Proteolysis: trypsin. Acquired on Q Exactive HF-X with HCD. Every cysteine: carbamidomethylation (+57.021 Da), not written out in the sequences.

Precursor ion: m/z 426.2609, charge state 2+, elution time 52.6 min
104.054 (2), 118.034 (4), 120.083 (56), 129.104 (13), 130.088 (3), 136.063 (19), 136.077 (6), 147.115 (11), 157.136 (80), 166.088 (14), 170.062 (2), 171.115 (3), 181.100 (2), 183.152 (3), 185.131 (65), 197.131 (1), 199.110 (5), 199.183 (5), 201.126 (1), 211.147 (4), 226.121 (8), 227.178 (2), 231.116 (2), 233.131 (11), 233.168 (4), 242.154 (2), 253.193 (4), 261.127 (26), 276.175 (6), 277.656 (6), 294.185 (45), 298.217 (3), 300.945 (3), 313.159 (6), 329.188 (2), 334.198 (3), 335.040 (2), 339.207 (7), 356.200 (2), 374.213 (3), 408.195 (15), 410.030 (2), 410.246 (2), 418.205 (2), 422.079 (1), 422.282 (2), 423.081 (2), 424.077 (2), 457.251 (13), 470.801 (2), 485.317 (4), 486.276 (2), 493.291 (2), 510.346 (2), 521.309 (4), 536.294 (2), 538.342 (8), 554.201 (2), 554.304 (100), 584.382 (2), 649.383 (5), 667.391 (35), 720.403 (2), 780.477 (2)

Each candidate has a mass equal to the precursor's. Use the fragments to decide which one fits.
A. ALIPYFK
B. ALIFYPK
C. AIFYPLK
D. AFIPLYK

Answer A: ALIPYFK. Compare the matched b and y ions: 10 for A, 8 for B, 5 for C and 2 for D.

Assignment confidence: 99%
Ion assignments: y4 554.30; a2 157.14; b2 185.13; imm F 120.08; y2 294.19; y5 667.39; PY internal 261.13; PYF internal 408.20; y1-H2O 129.10; y3 457.25; y1 147.12; PY-CO internal 233.13; y4 2+ 277.66; y2-H2O 276.18; imm Y 136.08; LI-CO internal 199.18; IP internal 211.15; IP-CO internal 183.15; b3 298.22; y1-NH3 130.09; IPY internal 374.21; y5 2+ 334.20; y4-H2O 536.29; y6 780.48; LI internal 227.18